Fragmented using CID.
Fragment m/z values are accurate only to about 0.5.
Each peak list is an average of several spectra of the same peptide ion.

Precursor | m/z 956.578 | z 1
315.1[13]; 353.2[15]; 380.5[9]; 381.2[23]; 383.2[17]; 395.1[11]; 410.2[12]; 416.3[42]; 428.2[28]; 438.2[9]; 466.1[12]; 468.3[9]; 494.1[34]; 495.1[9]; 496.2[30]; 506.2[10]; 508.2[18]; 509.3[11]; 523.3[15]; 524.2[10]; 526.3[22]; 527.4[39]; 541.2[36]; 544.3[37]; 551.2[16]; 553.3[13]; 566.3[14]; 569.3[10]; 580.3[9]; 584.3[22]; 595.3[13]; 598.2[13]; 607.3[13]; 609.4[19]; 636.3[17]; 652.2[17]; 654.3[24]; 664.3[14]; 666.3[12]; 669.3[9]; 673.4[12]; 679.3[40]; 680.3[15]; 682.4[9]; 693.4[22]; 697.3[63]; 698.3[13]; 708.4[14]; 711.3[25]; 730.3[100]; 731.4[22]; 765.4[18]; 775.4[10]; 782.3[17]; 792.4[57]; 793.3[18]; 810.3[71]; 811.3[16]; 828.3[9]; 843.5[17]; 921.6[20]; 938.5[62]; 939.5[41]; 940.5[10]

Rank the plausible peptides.
IIGEQLGVK, 99%

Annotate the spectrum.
{"b4-H2O": 395.1, "y4": 416.3, "b5-H2O": 523.3, "b5": 541.2, "y5": 544.3, "b6-H2O": 636.3, "b6": 654.3, "y6": 673.4, "b7-H2O": 693.4, "b7": 711.3, "y7": 730.3, "y7 M+1": 731.4, "b8-H2O": 792.4, "b8-H2O M+1": 793.3, "b8": 810.3, "b8 M+1": 811.3, "y8": 843.5, "prec-H2O": 938.5}

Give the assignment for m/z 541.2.
The identity of the m/z 541.2 peak is b5: the first 5 residues (IIGEQ), charge 1+.

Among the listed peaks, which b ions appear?
b5, b6, b7 and b8.

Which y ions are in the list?
y4, y5, y6, y7 and y8.